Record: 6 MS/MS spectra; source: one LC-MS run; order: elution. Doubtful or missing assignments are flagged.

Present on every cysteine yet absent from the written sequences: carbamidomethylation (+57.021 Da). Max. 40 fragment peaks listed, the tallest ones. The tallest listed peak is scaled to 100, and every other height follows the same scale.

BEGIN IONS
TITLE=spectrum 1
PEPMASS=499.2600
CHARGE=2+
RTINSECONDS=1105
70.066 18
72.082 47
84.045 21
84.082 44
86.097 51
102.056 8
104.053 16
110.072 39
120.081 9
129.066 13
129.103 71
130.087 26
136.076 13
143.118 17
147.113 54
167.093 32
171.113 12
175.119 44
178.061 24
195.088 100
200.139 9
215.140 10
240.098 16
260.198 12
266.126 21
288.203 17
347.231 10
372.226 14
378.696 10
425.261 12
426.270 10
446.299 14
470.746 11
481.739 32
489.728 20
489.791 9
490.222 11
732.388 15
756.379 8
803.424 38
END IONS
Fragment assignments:
y1 +K: 147.113
y2 +L: 260.198
y3 +S: 347.231
y4 +V: 446.299
y7 +NGD: 732.388
y8 +A: 803.424
y9(2+) +H: 470.746
b2 +GH: 195.088
b3 +A: 266.126
y1-H2O: 129.103
y1-NH3: 130.087
a2: 167.093
imm. V: 72.082
imm. K-NH3: 84.082
imm. L/I: 86.097
imm. H: 110.072
Best candidate: GHANGDVSLK [fairly high, 90%]
Modified residues: none; Error: +6.6 ppm; Intensity explained: 61%; Bonds covered: 7 of 9

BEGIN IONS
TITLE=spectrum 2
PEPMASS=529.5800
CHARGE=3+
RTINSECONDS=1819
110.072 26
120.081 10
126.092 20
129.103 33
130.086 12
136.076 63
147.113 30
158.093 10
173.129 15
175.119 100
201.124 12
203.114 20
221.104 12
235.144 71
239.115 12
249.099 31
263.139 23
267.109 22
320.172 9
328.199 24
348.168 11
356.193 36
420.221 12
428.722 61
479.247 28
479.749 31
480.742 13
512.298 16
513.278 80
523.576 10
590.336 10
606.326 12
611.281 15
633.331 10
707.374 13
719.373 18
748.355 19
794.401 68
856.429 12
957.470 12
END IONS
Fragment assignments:
y1 +R: 175.119
y5: 633.331
y6 +D: 748.355
y10(2+): 611.281
b2 +EH: 267.109
y1-NH3: 158.093
b2-H2O: 249.099
b3-H2O: 348.168
a2: 239.115
p-H2O(3+): 523.576
imm. H: 110.072
Best candidate: EHVMNEVDTNKDR [fairly high, 85%]; anything else [very low, 15%]
Modified residues: none; Error: +1.7 ppm; Intensity explained: 26%; Bonds covered: 5 of 12

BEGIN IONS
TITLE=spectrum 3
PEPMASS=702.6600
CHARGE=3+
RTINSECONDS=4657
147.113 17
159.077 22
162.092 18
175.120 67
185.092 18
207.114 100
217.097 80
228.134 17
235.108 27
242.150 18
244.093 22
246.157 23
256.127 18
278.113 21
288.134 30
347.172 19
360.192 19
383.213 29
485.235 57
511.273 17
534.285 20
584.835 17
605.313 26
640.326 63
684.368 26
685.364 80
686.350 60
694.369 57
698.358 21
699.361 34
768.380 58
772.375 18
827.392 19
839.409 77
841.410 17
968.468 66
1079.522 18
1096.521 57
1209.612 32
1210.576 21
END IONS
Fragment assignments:
y1 +R: 175.120
y2 +A: 246.157
y3 +H: 383.213
y4 +Q: 511.273
y5 +E: 640.326
y6 +Q: 768.380
y7 +A: 839.409
y8 +E: 968.468
y9 +Q: 1096.521
y10 +L: 1209.612
y10(2+): 605.313
b2 +FS: 235.108
y14-NH3(2+): 827.392
b2-H2O: 217.097
b3-H2O: 288.134
a2: 207.114
int. SA: 159.077
int. LQ: 242.150
int. QD: 244.093
Best candidate: FSAEQDAFLQEAQEQHAR at M+1 [fairly high, 90%]
Modified residues: none; Intensity explained: 58%; Bonds covered: 11 of 17

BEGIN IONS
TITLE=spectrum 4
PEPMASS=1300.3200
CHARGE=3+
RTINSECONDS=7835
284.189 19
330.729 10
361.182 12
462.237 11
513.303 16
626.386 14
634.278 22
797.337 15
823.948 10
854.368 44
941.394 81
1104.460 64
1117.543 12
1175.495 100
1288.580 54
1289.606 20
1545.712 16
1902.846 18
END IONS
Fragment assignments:
y3 +DAR: 361.182
y6 +GDT: 634.278
y7 +Y: 797.337
y8 +G: 854.368
y9 +S: 941.394
y10 +Y: 1104.460
y11 +A: 1175.495
y12 +L: 1288.580
y15 +GSL: 1545.712
y18 +NNE: 1902.846
b5: 513.303
b6 +L: 626.386
Best candidate: ALTQVLSQANTGGVQSTLLLNNEGSLLAYSGYGDTDAR at M+1 [medium, 80%]; anything else [very low, 20%]

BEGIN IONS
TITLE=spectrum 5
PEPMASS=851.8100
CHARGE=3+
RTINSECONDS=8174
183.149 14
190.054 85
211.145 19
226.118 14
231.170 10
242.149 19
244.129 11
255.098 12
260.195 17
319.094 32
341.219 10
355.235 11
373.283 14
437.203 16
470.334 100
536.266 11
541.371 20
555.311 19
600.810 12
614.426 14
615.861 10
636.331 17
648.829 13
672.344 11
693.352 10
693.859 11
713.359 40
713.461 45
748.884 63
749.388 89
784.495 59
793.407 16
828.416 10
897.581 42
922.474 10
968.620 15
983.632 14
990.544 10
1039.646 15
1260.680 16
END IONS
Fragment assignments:
y2 +IK: 260.195
y3 +L: 373.283
y4 +P: 470.334
y5 +A: 541.371
y7 +TA: 713.461
y8 +A: 784.495
y9 +I: 897.581
y10 +A: 968.620
y11 +A: 1039.646
b6: 555.311
b9 +DSA: 828.416
int. AAT-H2O: 226.118
int. VAA: 242.149
int. AAT: 244.129
Best candidate: ISPSGIDSATTVAAATAAAIATAAPLIK [fairly high, 90%]
Modified residues: none; Error: +0.8 ppm; Intensity explained: 41%; Bonds covered: 11 of 27

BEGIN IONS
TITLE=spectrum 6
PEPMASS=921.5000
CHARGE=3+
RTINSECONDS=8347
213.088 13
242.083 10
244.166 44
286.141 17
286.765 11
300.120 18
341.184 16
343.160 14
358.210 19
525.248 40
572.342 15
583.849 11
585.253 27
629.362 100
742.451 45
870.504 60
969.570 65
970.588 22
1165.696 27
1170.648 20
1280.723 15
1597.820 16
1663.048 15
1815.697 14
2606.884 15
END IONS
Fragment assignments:
y2 +PK: 244.166
y3 +N: 358.210
y5 +LT: 572.342
y6 +G: 629.362
y7 +L: 742.451
y8 +Q: 870.504
y9 +V: 969.570
y11 +PV: 1165.696
b3 +GID: 286.141
b6 +PDS: 585.253
y3-NH3: 341.184
int. DP: 213.088
int. PDS: 300.120
int. LDN: 343.160
Best candidate: GIDPDSPLFQAILDNPVVQLGLTNPK at M+1 [fairly high, 85%]; anything else [very low, 15%]
Modified residues: none; Intensity explained: 72%; Bonds covered: 10 of 25

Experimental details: This one is from Homo sapiens. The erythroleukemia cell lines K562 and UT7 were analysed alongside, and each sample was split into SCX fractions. The sample: material: cord blood-derived erythroid cells; fraction: SCX fraction 3; method: Q Exactive, label-free. The proteins were cleaved with trypsin. Tandem mass spectra were obtained by HCD.